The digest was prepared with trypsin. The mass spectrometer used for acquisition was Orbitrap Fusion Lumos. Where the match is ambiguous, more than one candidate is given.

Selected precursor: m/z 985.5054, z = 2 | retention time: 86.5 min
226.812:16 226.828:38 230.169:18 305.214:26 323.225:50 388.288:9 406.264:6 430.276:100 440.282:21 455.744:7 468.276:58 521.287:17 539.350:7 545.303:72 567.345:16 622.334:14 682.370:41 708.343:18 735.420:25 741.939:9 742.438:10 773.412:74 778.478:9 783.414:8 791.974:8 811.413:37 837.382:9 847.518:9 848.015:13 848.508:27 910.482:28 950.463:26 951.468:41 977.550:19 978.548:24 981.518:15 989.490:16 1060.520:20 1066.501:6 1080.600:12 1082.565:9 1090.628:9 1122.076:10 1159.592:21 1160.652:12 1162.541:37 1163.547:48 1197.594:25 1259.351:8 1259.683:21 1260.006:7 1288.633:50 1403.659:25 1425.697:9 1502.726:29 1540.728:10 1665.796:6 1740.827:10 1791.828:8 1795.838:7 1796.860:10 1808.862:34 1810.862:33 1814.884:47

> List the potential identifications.
[TMTpro]-YVDEVATDLDDALAR, probability 99%

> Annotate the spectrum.
430.276 (y4), 773.412 (y7), 545.303 (y5), 468.276 (b1), 1288.633 (y12), 682.370 (b3), 811.413 (b4), 1502.726 (y14), 910.482 (b5), 305.214 (tag ion), 1403.659 (y13), 1197.594 (b8), 1159.592 (y11), 440.282 (a1), 1060.520 (y10), 567.345 (b2), 989.490 (y9), 981.518 (b6), 1540.728 (b11), 1425.697 (b10), 1082.565 (b7), 783.414 (a4), 539.350 (a2)

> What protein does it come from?
Urocanate hydratase (hutU, Q6MJM2), residues 208 to 222.

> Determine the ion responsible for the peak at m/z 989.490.
What appears at m/z 989.490 is y9, namely the last 9 residues (TDLDDALAR), charge 1+.

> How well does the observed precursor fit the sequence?
The expected m/z is 985.5055, making the error -0.1 ppm.

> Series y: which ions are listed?
y4, y5, y7, y9, y10, y11, y12, y13 and y14.